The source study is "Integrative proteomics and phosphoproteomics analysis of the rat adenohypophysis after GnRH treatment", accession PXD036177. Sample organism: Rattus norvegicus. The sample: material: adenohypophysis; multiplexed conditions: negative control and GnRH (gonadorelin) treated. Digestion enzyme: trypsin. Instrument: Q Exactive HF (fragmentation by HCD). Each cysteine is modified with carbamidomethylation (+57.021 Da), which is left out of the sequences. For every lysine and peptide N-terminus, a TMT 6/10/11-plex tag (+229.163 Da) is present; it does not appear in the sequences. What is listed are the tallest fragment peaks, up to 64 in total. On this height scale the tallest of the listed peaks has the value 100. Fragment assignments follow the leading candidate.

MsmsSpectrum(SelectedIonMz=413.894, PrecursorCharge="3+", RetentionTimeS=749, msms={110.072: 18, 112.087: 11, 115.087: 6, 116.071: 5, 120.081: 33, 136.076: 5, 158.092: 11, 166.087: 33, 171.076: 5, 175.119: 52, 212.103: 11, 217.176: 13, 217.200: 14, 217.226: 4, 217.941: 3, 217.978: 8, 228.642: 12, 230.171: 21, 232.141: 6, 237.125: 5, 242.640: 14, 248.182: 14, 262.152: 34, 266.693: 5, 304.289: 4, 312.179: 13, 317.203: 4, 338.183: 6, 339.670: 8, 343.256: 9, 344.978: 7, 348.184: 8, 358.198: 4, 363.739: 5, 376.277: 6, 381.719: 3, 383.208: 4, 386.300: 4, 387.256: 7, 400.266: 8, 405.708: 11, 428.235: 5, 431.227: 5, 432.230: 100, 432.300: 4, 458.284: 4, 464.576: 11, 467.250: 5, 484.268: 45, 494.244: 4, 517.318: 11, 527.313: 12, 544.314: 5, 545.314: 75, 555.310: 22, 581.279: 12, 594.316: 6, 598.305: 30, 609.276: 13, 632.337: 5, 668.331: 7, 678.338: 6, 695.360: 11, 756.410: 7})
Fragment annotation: immonium H = 110.07, immonium R-NH3 = 112.09, y1-NH3 = 158.09, y1 = 175.12, int(PN) = 212.10, tag ion = 230.17, y2 = 312.18, b1 = 317.20, y6-NH3++ = 339.67, y6++ = 348.18, b2 = 432.23, y4 = 484.27, a3 = 517.32, b3 = 545.31, y5-NH3 = 581.28, y5 = 598.31, y6-NH3 = 678.34, y6 = 695.36, b5 = 756.41
Proposed sequence: SDLPNATHR, probability 0.99
Modifications: only the fixed ones; Elemental formula: C49[13C]4H87N16[15N]O17; Intensity explained: 53%; Bonds covered: 7 of 8; Residues whose order the peaks leave open: A6-T7